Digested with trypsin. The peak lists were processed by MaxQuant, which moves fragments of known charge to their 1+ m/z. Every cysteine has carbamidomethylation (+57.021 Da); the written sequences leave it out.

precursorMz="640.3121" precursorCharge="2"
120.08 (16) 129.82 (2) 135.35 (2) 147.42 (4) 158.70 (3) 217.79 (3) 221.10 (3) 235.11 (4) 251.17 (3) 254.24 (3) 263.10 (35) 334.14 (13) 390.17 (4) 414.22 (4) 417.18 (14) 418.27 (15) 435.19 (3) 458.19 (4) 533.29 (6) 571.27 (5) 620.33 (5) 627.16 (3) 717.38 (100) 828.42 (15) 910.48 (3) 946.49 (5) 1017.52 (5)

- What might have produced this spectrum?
  FDATQPSN[Deamidated]SALK [high]

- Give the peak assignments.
  418.27 y4+; 533.29 y5+; 620.33 y6+; 717.38 y7+; 946.49 y9+; 1017.52 y10+; 263.10 b2+; 334.14 b3+; 435.19 b4+; 828.42 y8-NH3+; 414.22 y8-H2O++; 417.18 b4-H2O+; 235.11 a2+; 458.19 int. PSN[Deamidated]SA; 571.27 int. PSN[Deamidated]SAL; 120.08 imm. F

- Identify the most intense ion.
  m/z 717.38 is identified as y7+, representing the last 7 residues (PSNSALK), charge 1+.

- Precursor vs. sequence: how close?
  We calculate m/z 640.3119, so the error is +0.4 ppm.

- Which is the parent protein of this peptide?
  Pre-mRNA-splicing factor RBM22 (LOC113503528, A0A7E5WMJ2, Trichoplusia ni), residues 128 to 139.